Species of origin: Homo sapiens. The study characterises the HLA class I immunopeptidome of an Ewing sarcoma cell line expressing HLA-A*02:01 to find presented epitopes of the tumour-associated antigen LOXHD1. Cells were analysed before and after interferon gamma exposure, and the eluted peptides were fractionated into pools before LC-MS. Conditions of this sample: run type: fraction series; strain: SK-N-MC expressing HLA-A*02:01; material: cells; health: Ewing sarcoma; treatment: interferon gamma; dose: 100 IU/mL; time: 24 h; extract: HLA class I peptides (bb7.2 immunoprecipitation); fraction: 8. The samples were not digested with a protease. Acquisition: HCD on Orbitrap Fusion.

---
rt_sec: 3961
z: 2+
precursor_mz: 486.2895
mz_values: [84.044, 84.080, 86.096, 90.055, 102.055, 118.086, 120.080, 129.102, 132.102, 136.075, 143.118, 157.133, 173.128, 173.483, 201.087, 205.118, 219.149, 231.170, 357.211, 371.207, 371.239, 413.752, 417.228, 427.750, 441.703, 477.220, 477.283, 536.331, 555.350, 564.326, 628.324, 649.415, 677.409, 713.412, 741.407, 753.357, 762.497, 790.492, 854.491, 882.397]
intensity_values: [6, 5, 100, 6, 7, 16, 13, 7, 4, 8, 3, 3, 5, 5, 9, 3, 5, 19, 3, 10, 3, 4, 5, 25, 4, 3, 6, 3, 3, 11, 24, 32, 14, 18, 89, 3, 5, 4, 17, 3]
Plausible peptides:
  RM[+15.9949]LPGGLLV	0.99
Formula: C43H78N12O11S; Theoretical neutral mass: 970.5634 Da; Mass error: +1.1 ppm; Share of listed intensity explained: 70%; From protein: Protein odr-4 homolog (ODR4, Q5SWX8); Position in protein: 81-89; Organism: Homo sapiens; Residues the ladder does not order: R1-L3, P4-G6
Assignments:
86.096  L/I immonium
118.086  y1
231.170  y2
371.207  b7++
417.228  b3
427.750  b8++
477.283  p-H2O++
555.350  y6
564.326  b6-CH4SO
628.324  b6
677.409  b7-CH4SO
713.412  a7
741.407  b7
790.492  b8-CH4SO
854.491  b8